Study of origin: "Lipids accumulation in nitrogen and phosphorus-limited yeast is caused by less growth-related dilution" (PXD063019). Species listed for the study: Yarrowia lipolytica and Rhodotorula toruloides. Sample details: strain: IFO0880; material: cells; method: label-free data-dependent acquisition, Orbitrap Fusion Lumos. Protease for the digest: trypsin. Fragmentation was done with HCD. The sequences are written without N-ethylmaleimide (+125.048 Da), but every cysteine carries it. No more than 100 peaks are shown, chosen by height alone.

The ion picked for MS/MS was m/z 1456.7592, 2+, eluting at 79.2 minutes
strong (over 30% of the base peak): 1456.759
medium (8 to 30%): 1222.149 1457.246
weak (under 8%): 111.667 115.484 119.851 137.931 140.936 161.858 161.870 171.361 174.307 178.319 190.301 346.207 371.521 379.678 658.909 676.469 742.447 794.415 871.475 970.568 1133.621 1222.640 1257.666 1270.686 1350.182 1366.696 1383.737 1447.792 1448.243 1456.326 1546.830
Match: VNANAPQVTSVDAVYIHYVEPVSLAAGK
Chance of being right: 90%
Mods: none
Elemental formula: C131H206N34O41
Precursor mass error: -1.4 ppm
Share of listed intensity explained: 75%
Bonds covered: 9 of 27
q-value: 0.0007
Measured neutral mass: 2911.504 Da
Assignments: precursor++ 1456.759, y23++ 1222.149, y12 1270.686, y8 742.447, y14 1546.830, precursor-NH3++ 1448.243, y24++ 1257.666, y11 1133.621, y23++ iso1 1222.640, b8 794.415, y10 970.568, b14 1366.696, y4 346.207